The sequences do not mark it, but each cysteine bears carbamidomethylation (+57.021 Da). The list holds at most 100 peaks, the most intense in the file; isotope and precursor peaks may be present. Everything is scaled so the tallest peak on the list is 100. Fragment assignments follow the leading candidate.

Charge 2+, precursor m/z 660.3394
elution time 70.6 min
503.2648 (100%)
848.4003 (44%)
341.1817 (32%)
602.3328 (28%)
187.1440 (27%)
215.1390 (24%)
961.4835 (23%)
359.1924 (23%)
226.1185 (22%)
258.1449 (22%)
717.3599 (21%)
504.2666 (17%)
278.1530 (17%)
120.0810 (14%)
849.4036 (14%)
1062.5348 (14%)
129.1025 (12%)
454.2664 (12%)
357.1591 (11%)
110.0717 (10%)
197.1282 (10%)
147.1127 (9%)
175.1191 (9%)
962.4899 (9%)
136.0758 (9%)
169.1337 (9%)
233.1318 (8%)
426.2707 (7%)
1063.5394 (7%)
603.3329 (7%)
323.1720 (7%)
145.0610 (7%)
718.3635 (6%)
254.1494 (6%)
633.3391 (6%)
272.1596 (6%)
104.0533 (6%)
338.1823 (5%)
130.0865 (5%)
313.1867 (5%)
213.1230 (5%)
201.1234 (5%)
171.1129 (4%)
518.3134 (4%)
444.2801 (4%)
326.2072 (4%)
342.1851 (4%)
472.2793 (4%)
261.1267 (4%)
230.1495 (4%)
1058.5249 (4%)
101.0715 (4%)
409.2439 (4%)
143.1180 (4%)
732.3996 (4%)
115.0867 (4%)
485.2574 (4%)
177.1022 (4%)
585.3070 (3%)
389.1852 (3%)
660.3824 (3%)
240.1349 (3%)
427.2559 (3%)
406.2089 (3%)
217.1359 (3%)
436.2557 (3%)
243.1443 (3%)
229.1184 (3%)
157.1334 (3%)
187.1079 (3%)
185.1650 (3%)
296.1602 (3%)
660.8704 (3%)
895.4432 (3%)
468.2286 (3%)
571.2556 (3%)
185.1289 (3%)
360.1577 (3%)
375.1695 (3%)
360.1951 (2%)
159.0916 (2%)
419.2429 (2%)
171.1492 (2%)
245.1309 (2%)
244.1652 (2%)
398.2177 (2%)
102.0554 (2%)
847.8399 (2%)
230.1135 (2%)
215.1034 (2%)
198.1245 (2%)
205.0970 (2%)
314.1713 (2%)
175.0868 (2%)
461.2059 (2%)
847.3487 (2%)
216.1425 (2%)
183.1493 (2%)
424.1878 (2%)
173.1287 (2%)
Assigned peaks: 147.1127 y1, 278.1530 y2, 406.2089 y3, 503.2648 y4, 602.3328 y5, 717.3599 y6, 848.4003 y7, 961.4835 y8, 1062.5348 y9, 145.0610 b2, 258.1449 b3, 359.1924 b4, 472.2793 b5, 129.1025 y1-H2O, 130.0865 y1-NH3, 261.1267 y2-NH3, 389.1852 y3-NH3, 485.2574 y4-H2O, 240.1349 b3-H2O, 341.1817 b4-H2O, 454.2664 b5-H2O, 585.3070 b6-H2O, 230.1495 a3, 444.2801 a5, 143.1180 int(GL-CO), 169.1337 int(VP-CO), 171.1129 int(GL), 187.1079 int(DV-CO), 187.1440 int(LT-CO), 197.1282 int(VP), 198.1245 int(PQ-CO), 215.1034 int(DV), 215.1390 int(LT), 217.1359 int(LM-CO), 226.1185 int(PQ), 245.1309 int(LM), 254.1494 int(GLT-H2O), 272.1596 int(GLT), 357.1591 int(PQM), 360.1577 int(LMD), 461.2059 int(TLMD), 101.0715 immonium Q, 104.0533 immonium M, 216.1425 int(LT) M+1, 342.1851 b4-H2O M+1, 360.1951 b4 M+1, 504.2666 y4 M+1, 603.3329 y5 M+1, 718.3635 y6 M+1, 849.4036 y7 M+1, 962.4899 y8 M+1, 1063.5394 y9 M+1
First choice: SGLTLMDVPQMK
Chance of being right: 99%
PTMs: none | Elemental formula: C56H98N14O18S2 | Theoretical neutral mass: 1318.6625 Da | Precursor error: +1.3 ppm | Matched intensity: 76% | Backbone bonds with an ion: 10 of 11 | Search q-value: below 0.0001 | Taxon: Myxococcus xanthus | Stretches of unproven order: S1-G2

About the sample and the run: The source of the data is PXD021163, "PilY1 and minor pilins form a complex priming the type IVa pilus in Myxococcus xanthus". Origin (species): Myxococcus xanthus DK 1622. Recorded for this sample: strain: DK1622 derivative. The protease here was trypsin. Mass spectrometer used: Q Exactive.